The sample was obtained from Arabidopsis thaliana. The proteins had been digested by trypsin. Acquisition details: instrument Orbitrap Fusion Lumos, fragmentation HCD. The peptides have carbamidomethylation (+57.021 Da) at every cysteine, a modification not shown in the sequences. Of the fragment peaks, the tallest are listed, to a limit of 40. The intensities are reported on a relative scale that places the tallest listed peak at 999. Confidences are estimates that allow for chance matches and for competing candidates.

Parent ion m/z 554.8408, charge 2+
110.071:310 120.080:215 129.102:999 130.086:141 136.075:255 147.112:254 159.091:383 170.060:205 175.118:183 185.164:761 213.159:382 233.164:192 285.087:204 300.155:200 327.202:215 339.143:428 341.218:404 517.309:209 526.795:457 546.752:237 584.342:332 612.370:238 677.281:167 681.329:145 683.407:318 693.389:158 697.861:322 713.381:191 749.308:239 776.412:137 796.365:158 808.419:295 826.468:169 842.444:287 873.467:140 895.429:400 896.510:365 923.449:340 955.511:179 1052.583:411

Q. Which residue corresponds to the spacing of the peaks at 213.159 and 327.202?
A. Here the gap is 114.043, a match for asparagine (N) with its residue mass of 114.043.

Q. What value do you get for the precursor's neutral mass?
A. Multiplying (m/z − 1.00728) by 2 gives a neutral mass of 1107.667 Da.

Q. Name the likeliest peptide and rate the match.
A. LVNVVVGSPPK - 99%

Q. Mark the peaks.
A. y1 (147.112), y3 (341.218), y6 (584.342), y7 (683.407), y9 (896.510), b2 (213.159), b3 (327.202), y1-H2O (129.102), y1-NH3 (130.086), a2 (185.164)

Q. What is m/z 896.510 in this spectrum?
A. The peak at m/z 896.510 comes from y9, that is, the last 9 residues (NVVVGSPPK), charge 1+.